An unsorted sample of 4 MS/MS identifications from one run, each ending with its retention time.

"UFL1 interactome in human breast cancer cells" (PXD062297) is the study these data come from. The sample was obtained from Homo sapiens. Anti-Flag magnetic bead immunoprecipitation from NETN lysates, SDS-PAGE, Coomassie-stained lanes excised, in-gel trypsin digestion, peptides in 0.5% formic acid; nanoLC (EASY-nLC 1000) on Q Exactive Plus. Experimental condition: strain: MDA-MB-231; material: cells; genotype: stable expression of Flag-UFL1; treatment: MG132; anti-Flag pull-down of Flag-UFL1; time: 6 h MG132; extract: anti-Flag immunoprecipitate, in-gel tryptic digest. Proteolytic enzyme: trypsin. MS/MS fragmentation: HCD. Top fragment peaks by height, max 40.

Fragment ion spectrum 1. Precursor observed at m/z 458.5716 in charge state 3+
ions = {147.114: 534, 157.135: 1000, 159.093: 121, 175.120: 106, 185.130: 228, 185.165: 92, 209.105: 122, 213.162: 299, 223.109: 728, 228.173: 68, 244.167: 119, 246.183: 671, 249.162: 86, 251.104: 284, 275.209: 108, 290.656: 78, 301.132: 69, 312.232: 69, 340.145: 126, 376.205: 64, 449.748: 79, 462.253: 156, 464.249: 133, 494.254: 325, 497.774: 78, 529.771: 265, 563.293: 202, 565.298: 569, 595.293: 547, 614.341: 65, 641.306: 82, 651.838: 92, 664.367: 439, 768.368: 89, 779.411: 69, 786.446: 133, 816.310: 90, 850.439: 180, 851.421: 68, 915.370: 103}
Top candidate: ALMAHAM[Oxidation]EEVKK [99%]
Fragment ions:
147.114,y_1 +K
275.209,y_2 +K
850.439,y_7
494.254,y_8(2+) +H
529.771,y_9(2+) +A
595.293,y_10(2+) +M
651.838,y_11(2+) +L
185.130,b_2 +AL
786.446,y_7-CH4SO
462.253,y_8-CH4SO(2+)
497.774,y_9-CH4SO(2+)
563.293,y_10-CH4SO(2+)
157.135,a_2
340.145,int(MAH)
Retention time: 8.7 min

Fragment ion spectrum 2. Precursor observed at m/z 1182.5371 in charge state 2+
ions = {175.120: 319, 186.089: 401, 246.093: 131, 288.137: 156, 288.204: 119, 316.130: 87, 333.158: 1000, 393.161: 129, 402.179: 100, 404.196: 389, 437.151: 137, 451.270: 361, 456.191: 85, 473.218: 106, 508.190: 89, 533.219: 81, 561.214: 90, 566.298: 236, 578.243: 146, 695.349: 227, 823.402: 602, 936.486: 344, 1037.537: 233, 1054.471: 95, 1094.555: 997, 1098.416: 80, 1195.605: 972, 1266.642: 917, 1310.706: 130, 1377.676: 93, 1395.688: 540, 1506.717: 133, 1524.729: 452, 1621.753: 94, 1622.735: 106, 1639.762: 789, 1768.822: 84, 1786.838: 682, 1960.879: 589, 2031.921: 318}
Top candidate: NAFAC[Propionamide]FDEEATGTIQEDYLR [90%]
Fragment ions:
175.120,y_1 +R
288.204,y_2 +L
451.270,y_3 +Y
566.298,y_4 +D
823.402,y_6 +QE
936.486,y_7 +I
1037.537,y_8 +T
1094.555,y_9 +G
1195.605,y_10 +T
1266.642,y_11 +A
1395.688,y_12 +E
1524.729,y_13 +E
1639.762,y_14 +D
1786.838,y_15 +F
1960.879,y_16 +C[Propionamide]
2031.921,y_17 +A
186.089,b_2 +NA
333.158,b_3 +F
404.196,b_4 +A
578.243,b_5 +C[Propionamide]
1377.676,y_12-H2O
1506.717,y_13-H2O
1621.753,y_14-H2O
1622.735,y_14-NH3
1768.822,y_15-H2O
316.130,b_3-NH3
561.214,b_5-NH3
246.093,int(AC[Propionamide])
393.161,int(FAC[Propionamide])
437.151,int(C[Propionamide]FD)
508.190,int(AC[Propionamide]FD)
Retention time: 20.9 min

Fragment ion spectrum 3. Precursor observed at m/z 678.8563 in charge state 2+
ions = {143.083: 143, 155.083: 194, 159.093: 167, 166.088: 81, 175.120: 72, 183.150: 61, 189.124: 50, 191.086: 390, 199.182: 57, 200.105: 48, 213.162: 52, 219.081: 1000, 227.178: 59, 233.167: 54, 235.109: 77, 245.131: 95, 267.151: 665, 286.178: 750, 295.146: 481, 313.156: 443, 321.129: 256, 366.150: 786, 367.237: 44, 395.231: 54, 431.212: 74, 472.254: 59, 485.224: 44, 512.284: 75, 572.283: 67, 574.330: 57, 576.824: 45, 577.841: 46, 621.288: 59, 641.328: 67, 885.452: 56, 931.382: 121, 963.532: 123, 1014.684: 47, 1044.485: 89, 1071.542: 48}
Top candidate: AAGVNVEPFWPGL [99%]
Fragment ions:
189.124,y_2 +GL
286.178,y_3 +P
472.254,y_4 +W
143.083,b_2 +AA
200.105,b_3 +G
512.284,b_6 +VNV
641.328,b_7 +E
885.452,b_9 +PF
1071.542,b_10 +W
431.212,int(PFW)
159.093,W immonium
Retention time: 27.0 min

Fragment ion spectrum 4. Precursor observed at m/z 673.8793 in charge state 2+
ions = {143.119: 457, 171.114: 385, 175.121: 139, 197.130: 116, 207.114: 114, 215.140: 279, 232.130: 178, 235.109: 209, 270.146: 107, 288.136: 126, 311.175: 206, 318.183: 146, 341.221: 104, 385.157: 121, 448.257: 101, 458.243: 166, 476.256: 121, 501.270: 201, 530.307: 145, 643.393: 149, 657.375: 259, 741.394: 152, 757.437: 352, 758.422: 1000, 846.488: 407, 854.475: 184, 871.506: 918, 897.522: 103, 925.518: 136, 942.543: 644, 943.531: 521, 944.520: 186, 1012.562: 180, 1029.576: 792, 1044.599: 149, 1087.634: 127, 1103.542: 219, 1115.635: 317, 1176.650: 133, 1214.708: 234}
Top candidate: GLFSAITRPTAVN [99%]
Fragment ions:
232.130,y_2 +VN
501.270,y_5 +PTA
657.375,y_6 +R
758.422,y_7 +T
871.506,y_8 +I
942.543,y_9 +A
1029.576,y_10 +S
1176.650,y_11 +F
171.114,b_2 +GL
318.183,b_3 +F
476.256,b_5 +SA
846.488,b_8 +ITR
943.531,b_9 +P
1044.599,b_10 +T
1115.635,b_11 +A
1214.708,b_12 +V
741.394,y_7-NH3
854.475,y_8-NH3
1012.562,y_10-NH3
458.243,b_5-H2O
925.518,b_9-H2O
143.119,a_2
448.257,a_5
1087.634,a_11
197.130,int(IT-H2O)
207.114,int(FS-CO)
215.140,int(IT)
235.109,int(FS)
270.146,int(PTA)
Retention time: 18.5 min